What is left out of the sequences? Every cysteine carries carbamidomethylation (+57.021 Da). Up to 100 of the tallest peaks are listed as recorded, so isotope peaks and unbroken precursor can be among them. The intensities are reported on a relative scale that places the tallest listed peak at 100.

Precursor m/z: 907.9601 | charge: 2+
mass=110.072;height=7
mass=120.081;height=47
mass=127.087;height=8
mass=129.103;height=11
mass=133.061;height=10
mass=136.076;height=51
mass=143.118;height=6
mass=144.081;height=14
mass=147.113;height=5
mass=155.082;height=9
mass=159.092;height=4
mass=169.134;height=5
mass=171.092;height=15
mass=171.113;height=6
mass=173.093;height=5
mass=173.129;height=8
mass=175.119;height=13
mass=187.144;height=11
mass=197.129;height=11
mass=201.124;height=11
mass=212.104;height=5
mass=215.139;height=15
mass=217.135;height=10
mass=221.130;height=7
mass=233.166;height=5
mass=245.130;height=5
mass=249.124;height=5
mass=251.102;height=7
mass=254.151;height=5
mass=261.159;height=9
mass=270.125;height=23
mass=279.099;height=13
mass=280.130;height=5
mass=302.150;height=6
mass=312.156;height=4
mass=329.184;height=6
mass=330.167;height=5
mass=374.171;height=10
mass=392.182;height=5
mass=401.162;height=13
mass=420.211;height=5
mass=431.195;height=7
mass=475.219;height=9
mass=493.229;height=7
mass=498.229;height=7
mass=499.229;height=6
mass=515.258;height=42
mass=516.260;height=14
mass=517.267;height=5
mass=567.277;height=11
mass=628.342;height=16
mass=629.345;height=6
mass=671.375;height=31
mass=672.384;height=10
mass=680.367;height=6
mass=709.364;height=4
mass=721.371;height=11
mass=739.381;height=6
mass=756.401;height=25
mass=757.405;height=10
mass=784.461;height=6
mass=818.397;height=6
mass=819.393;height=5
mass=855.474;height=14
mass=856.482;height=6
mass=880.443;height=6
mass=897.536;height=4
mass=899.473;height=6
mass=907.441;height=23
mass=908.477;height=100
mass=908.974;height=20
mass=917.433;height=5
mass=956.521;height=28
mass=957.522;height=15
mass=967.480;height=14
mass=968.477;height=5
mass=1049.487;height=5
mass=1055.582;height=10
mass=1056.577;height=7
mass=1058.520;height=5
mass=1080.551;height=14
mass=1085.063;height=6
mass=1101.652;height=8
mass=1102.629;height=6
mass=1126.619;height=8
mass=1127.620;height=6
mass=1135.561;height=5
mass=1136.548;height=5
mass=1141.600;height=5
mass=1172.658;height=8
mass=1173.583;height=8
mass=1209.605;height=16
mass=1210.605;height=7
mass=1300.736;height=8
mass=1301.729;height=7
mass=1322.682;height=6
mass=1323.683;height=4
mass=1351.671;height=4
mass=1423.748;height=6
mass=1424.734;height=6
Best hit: YDITLELSEAIFGSEK (prob. 0.99)
PTMs: none; Elemental formula: C82H127N17O29; Calculated monoisotopic mass: 1813.8986 Da; Share of listed intensity explained: 26%; Observed mass: 1813.906 Da; Residues the ladder does not order: Y1-D2, E9-A10, G13-E15
Fragment ions: 147.113 [y1], 420.211 [y4], 567.277 [y5], 680.367 [y6], 880.443 [y8], 967.480 [y9], 1080.551 [y10], 1209.605 [y11], 1322.682 [y12], 1423.748 [y13], 279.099 [b2], 392.182 [b3], 493.229 [b4], 1135.561 [b10], 129.103 [y1-H2O], 374.171 [b3-H2O], 475.219 [b4-H2O], 251.102 [a2], 312.156 [internal-DIT-H2O], 330.167 [internal-DIT], 120.081 [imm(F)], 136.076 [imm(Y)], 968.477 [y9 iso1], 1210.605 [y11 iso1], 1323.683 [y12 iso1]

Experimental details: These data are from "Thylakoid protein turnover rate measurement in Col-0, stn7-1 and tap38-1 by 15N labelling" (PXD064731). In terms of species, the sample is from Arabidopsis thaliana. Conditions of this sample: strain: Col-0; genotype: wild type; treatment: 15N metabolic labelling. Proteins were subjected to digestion with trypsin. Acquisition details: instrument Orbitrap Exploris 240, fragmentation HCD.